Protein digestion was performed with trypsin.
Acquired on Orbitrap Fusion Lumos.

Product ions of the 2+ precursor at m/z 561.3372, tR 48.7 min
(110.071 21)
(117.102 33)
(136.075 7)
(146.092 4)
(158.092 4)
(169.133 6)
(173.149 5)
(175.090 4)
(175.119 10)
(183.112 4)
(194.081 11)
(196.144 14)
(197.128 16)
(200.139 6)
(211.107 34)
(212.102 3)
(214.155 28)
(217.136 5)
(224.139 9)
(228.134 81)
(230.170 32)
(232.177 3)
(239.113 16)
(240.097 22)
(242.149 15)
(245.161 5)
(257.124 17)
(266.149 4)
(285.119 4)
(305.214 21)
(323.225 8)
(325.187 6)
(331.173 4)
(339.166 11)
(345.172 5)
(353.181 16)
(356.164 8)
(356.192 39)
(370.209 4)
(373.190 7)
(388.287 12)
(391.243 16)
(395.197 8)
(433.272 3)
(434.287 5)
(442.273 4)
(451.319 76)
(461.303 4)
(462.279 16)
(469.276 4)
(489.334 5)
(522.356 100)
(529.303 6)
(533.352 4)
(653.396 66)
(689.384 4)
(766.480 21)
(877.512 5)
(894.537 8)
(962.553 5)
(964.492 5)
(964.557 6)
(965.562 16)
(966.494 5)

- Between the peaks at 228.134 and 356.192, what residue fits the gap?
  Peak-to-peak difference 128.058; matches glutamine (Q), residue mass 128.059.

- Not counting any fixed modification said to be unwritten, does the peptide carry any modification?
  Yes, it is modified: a TMTpro tag on K7.

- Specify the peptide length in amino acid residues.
  It contains 7 residues.

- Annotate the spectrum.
  451.319: y(1); 522.356: y(2); 653.396: y(3); 766.480: y(4); 894.537: y(5); 228.134: b(2); 356.192: b(3); 469.276: b(4); 877.512: y(5)-NH3; 211.107: b(2)-NH3; 339.166: b(3)-NH3; 200.139: a(2); 214.155: internal QL-CO; 242.149: internal QL; 257.124: internal QQ; 370.209: internal QQL; 373.190: internal QLM; 305.214: intact tag

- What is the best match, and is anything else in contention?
  1. VQQLMAK(+304.21): 0.98

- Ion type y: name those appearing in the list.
  y1, y2, y3, y4 and y5.

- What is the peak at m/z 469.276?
  mz=469.276; ion=b(4); description=the first 4 residues (VQQL), charge 1+

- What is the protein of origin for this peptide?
  Eukaryotic translation initiation factor 4 gamma 1 (Eif4g1, Q6NZJ6), residues 1024 to 1030.

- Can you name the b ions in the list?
  b2, b3 and b4.